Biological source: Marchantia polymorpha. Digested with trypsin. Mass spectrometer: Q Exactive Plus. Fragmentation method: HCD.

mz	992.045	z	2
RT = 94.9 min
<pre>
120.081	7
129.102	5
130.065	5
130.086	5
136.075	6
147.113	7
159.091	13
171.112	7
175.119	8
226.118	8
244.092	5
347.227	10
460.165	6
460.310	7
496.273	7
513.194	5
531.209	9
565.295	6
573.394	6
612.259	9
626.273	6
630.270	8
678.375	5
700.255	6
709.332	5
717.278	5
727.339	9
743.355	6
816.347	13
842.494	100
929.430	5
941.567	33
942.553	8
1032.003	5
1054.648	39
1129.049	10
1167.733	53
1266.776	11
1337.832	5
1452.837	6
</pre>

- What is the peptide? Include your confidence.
  WSEQDAVILVPGDIISIK 99%

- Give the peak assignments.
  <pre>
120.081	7 ?
129.102	5 y1-18
130.065	5 ?
130.086	5 y1-17
136.075	6 ?
147.113	7 y1
159.091	13 W immonium
171.112	7 internal AV
175.119	8 ?
226.118	8 ?
244.092	5 internal QD
347.227	10 y3
460.165	6 internal SEQD
460.310	7 y4
496.273	7 internal PGDII
513.194	5 ?
531.209	9 ?
565.295	6 ?
573.394	6 y5
612.259	9 ?
626.273	6 ?
630.270	8 ?
678.375	5 ?
700.255	6 b6-17
709.332	5 ?
717.278	5 b6
727.339	9 ?
743.355	6 ?
816.347	13 b7
842.494	100 y8
929.430	5 b8
941.567	33 y9
942.553	8 ?
1032.003	5 ?
1054.648	39 y10
1129.049	10 ?
1167.733	53 y11
1266.776	11 ?
1337.832	5 y13
1452.837	6 ?
</pre>

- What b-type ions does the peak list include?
  b6, b7 and b8.

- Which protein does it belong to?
  Plasma membrane ATPase (AXG93_3856s1110, A0A176VXJ0), residues 147 to 164 (shared; other genes: 7).

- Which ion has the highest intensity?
  m/z 842.494 is due to y8, that is, the last 8 residues (PGDIISIK), charge 1+.